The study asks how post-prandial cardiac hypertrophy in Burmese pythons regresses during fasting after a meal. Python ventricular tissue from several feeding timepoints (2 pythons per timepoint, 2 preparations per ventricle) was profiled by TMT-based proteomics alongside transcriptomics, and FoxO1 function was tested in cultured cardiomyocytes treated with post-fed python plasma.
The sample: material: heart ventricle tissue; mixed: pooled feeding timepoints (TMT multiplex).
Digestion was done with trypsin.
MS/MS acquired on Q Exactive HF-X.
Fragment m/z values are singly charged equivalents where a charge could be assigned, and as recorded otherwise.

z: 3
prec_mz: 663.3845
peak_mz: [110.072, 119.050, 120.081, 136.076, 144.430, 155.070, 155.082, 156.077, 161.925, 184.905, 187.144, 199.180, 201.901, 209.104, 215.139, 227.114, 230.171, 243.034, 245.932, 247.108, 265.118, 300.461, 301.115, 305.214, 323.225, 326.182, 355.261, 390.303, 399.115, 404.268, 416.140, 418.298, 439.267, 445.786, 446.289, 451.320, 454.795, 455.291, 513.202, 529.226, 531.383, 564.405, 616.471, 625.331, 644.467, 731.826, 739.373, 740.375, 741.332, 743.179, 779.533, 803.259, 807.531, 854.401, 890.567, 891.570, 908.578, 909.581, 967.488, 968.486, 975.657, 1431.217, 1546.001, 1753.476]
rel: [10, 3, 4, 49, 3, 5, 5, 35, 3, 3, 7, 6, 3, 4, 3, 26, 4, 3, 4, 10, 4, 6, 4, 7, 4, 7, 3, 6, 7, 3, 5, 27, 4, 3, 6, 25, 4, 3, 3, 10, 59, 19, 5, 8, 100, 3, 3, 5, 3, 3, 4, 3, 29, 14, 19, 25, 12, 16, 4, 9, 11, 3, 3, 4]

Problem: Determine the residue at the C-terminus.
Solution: Histidine, H.

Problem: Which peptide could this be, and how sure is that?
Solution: [TMTpro]-LLLYTILDNGELVAH, 99%

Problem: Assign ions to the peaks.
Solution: 110.072: imm. H | 136.076: imm. Y | 156.077: y1+ | 187.144: internal-TI-CO | 209.104: y2-H2O+ | 215.139: internal-TI | 227.114: y2+ | 247.108: internal-YT-H2O | 265.118: internal-YT | 301.115: internal-NGE | 305.214: tag ion | 326.182: y3+ | 390.303: a1+ | 416.140: internal-DNGE | 418.298: b1+ | 439.267: y4+ | 531.383: b2+ | 616.471: a3+ | 625.331: y6+ | 644.467: b3+ | 739.373: y7+ | 779.533: a4+ | 807.531: b4+ | 854.401: y8+ | 890.567: b5-H2O+ | 908.578: b5+ | 967.488: y9+

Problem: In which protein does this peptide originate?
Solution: Alpha-2-macroglobulin (LOC103057914, A0A9F5J5F3), residues 529 to 543.

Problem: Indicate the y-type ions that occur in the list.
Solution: y1, y2, y3, y4, y6, y7, y8 and y9.

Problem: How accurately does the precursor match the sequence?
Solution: The calculated m/z comes out at 663.3844, for an error of +0.1 ppm.

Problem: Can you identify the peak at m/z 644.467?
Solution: The peak at m/z 644.467 comes from b3+, that is, the first 3 residues (LLL), charge 1+.